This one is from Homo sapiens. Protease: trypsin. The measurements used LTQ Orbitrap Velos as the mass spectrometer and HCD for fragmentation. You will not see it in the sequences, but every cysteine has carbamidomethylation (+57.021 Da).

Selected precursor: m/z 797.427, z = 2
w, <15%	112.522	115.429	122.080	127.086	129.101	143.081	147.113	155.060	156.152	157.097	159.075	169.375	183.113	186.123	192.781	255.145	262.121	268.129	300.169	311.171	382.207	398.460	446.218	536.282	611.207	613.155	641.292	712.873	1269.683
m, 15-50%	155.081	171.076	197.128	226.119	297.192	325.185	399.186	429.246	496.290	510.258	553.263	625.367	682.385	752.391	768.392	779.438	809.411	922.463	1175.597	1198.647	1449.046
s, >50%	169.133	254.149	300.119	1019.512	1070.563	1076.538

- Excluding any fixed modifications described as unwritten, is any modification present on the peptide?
  Modifications to report: none.

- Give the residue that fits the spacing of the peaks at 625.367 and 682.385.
  The step is 57.018; glycine (G) has residue mass 57.021 and matches it.

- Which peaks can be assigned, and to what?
  y12 1070.56; a2 169.13; b3 254.15; b4 325.19; y8 682.39; y5 429.25; y14 1198.65; b2 197.13; a4 297.19; internal GAP 226.12; y7 625.37; y15 1269.68; internal GPVG 311.17; y2-H2O 186.12; y1 147.11; y1-H2O 129.10

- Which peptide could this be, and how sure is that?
  PVGAAGAPGPHGPVGPAGK
Estimated confidence: confident